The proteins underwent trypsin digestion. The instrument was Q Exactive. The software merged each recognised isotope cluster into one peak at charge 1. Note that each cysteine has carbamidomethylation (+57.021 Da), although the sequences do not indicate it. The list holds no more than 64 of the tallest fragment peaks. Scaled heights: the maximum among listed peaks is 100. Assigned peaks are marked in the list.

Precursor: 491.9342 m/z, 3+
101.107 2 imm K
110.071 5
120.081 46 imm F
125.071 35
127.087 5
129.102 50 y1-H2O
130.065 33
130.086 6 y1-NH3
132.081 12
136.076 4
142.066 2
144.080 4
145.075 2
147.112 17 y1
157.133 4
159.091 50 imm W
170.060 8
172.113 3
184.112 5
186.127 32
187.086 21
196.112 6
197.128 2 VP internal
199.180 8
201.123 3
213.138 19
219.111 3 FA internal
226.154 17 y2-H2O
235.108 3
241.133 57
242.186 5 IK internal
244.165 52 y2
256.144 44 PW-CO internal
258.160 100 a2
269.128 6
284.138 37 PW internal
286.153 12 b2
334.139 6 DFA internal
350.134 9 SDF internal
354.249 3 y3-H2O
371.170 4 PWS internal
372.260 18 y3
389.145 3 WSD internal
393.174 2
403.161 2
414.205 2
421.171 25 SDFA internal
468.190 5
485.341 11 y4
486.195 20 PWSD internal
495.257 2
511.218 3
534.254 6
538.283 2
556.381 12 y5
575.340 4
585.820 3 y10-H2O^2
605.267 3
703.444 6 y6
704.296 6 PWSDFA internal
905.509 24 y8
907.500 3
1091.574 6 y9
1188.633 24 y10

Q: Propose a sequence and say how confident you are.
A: WVPWSDFAIKPK
Estimated probability: 0.99

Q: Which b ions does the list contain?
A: b2.

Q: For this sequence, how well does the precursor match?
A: Referenced to the computed m/z of 491.9345, the error is -0.6 ppm.